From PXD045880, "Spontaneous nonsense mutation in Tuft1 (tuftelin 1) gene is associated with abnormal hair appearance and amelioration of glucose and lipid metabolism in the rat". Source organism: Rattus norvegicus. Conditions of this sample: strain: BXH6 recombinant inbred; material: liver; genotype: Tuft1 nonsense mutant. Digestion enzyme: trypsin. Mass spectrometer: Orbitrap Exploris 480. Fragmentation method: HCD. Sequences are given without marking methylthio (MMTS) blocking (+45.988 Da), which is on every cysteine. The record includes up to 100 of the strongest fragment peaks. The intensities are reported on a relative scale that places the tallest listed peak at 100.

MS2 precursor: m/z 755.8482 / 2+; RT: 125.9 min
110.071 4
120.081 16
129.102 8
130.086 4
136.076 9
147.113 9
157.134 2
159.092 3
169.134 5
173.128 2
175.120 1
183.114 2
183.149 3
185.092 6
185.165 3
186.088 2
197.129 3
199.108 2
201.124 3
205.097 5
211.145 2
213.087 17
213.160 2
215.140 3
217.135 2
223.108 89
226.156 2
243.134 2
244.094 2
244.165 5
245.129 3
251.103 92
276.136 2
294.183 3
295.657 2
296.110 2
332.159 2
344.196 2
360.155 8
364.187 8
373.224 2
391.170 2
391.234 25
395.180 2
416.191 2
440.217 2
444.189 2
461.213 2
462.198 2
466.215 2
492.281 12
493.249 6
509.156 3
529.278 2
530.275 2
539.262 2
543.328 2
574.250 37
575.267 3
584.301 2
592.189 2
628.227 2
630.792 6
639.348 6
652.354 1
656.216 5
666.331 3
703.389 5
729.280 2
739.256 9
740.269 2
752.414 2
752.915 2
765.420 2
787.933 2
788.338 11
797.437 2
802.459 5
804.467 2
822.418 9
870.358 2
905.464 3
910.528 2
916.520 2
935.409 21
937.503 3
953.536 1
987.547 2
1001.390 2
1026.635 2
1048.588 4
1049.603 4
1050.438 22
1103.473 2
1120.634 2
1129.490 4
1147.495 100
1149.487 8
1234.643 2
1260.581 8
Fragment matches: 120.081 is Imm-F | 129.102 is y1-H2O+ | 130.086 is y1-NH3+ | 136.076 is Imm-Y | 147.113 is y1+ | 183.149 is int(LP-CO) | 185.092 is int(PD-CO) | 199.108 is int(TP) | 211.145 is int(LP) | 213.087 is int(PD) | 217.135 is int(PF-CO) | 223.108 is a2+ | 245.129 is int(PF) | 251.103 is b2+ | 294.183 is y2+ | 360.155 is int(PDF) | 364.187 is b3+ | 373.224 is y3-H2O+ | 391.234 is y3+ | 492.281 is y4+ | 509.156 is int(PDFC) | 574.250 is y9++ | 630.792 is y10++ | 639.348 is y5+ | 656.216 is int(PDFCF) | 935.409 is y7+ | 1001.390 is b8-H2O+ | 1050.438 is y8+ | 1129.490 is y9-H2O+ | 1147.495 is y9+ | 1260.581 is y10+
ID: SYLPDFCFTPFK (high, 90%)
Modifications: only the fixed ones
Formula: C73H99N13O18S2
Precursor mass error: +9.7 ppm
Bonds covered: 9 of 11
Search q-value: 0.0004
Taxon: Rattus norvegicus
Neutral mass: 1509.682 Da
Probably co-isolated: FGANAILGVSLAVCK, charge 2, m/z 754.91; its peaks: 205.097 is b2+ | 276.136 is b3+ | 296.110 is y2+ | 395.180 is y3+ | 461.213 is b5+ | 466.215 is y4+ | 666.331 is y6+ | 822.418 is y8+ | 1048.588 is y10+